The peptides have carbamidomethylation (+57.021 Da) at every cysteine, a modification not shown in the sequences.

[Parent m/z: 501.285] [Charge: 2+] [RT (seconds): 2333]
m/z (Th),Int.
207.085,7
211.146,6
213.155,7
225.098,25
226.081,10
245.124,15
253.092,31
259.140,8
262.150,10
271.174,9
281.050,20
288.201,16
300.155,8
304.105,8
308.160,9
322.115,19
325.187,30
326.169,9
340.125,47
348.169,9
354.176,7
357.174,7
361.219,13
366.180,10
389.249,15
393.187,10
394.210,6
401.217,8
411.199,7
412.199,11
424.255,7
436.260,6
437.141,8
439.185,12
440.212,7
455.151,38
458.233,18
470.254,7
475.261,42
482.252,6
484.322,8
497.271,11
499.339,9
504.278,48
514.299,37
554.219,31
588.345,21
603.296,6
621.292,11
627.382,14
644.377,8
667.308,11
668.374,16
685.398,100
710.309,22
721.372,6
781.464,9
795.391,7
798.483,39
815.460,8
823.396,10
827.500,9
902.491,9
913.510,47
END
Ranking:
1. SSSIIPEIR, probability 0.90
Chemical formula: C43H76N12O15
Matched intensity: 10%
Bond coverage: 4 of 8
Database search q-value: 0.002
Order not fixed by the main ion series: S3-I4, P6-E7, I8-R9
Labelled peaks: y2 at 288.20, y4 at 514.30, y5 at 627.38, y7 at 827.50, y2-NH3 at 271.17, y4-NH3 at 497.27, b4-H2O at 357.17, b5-H2O at 470.25

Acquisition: In terms of species, the sample is from Arabidopsis thaliana. Recorded for this sample: extract: IgG bead affinity purification, in-gel tryptic digest. The digesting enzyme was trypsin. Run on maXis.